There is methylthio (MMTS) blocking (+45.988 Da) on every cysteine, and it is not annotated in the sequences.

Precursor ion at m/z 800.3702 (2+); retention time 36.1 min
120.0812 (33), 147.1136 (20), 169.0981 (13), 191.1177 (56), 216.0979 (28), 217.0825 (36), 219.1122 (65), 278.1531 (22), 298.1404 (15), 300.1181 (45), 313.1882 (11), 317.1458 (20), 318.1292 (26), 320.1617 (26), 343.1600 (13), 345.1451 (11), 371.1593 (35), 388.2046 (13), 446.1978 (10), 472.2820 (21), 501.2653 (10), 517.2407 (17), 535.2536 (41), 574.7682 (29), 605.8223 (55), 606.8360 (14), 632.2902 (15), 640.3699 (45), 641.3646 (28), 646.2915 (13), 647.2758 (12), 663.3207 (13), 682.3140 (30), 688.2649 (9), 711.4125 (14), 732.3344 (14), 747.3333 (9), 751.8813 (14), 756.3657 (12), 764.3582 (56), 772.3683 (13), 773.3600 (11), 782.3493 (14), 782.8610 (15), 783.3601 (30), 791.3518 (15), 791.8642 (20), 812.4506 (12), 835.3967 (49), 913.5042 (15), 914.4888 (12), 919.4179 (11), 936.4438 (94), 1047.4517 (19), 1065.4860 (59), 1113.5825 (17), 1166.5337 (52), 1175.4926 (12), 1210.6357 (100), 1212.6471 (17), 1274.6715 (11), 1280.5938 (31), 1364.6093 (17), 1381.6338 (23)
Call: AFTNTETATQEQMK (prob. 99%)
Modifications: none
Molecular formula: C66H106N18O26S
Error: +0.8 ppm
Intensity explained: 54%
Cleavages seen: 11 of 13
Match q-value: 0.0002
Taxon: Rattus norvegicus
Precursor neutral mass: 1598.726 Da
Stretches of unproven order: A1-F2, E11-Q12
Fragment annotation: 936.4438: y8, 219.1122: b2, 1065.4860: b10, 191.1177: a2, 764.3582: y6, 1166.5337: y10, 835.3967: y7, 535.2536: b5, 120.0812: imm F, 1280.5938: y11, 682.3140: y12-H2O^2+, 574.7682: y10-H2O^2+, 216.0979: internal TN, 320.1617: b3, 1381.6338: y12, 278.1531: y2, 791.8642: precursor-NH3^2+, 317.1458: internal TNT, 147.1136: y1, 1364.6093: y12-NH3, 517.2407: b5-H2O, 632.2902: y11-NH3^2+, 791.3518: precursor-H2O^2+, 663.3207: y5, 646.2915: b6-H2O, 388.2046: y3-H2O, 647.2758: b6-NH3, 919.4179: b9-H2O, 747.3333: b7-H2O

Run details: Biological source: Rattus norvegicus. The enzyme used for digestion was trypsin. The measurements used Orbitrap Exploris 480 as the mass spectrometer and HCD for fragmentation.